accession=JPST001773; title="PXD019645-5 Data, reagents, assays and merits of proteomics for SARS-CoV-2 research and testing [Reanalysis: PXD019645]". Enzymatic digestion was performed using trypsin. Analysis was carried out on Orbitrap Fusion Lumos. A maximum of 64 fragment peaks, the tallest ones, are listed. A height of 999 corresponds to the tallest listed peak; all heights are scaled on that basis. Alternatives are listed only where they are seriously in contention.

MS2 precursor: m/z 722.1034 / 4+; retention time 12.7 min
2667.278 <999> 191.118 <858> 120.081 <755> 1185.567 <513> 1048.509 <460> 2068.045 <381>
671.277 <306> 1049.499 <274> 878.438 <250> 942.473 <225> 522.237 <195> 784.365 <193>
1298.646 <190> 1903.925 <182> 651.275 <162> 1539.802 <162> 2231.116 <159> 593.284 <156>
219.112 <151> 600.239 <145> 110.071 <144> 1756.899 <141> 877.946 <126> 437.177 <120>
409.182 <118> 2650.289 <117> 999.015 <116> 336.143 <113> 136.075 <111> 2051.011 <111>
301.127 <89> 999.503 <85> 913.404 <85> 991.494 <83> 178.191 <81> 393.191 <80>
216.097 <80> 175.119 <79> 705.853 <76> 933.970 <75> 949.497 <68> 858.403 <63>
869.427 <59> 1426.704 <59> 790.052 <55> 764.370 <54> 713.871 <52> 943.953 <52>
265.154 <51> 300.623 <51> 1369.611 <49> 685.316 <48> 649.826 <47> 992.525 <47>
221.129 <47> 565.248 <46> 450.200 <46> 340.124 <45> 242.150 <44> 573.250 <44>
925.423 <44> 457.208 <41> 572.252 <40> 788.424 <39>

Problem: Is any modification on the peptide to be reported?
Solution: No, none to report.

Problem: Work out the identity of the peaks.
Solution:
175.119,y1
393.191,y3
522.237,y4
651.275,y5
764.370,y6
991.494,y8
1048.509,y9
1185.567,y10
593.284,y10^2
1298.646,y11
649.826,y11^2
1426.704,y12
713.871,y12^2
1539.802,y13
877.946,y15^2
942.473,y16^2
999.015,y17^2
2068.045,y18
2231.116,y19
790.052,y20^3
2667.278,y23
219.112,b2
869.427,y15-NH3^2
933.970,y16-NH3^2
2051.011,y18-NH3
2650.289,y23-NH3
191.118,a2
216.097,int. SQ
242.150,int. QL
301.127,int. HY
340.124,int. SDH
437.177,int. PSDH
600.239,int. PSDHY
671.277,int. PSDHYA
110.071,immonium H
120.081,immonium F
136.075,immonium Y

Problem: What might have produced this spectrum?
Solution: {"AFPSDHYAIESQLQLHGLNIEESMR": 0.99}

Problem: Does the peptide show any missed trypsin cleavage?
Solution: None present.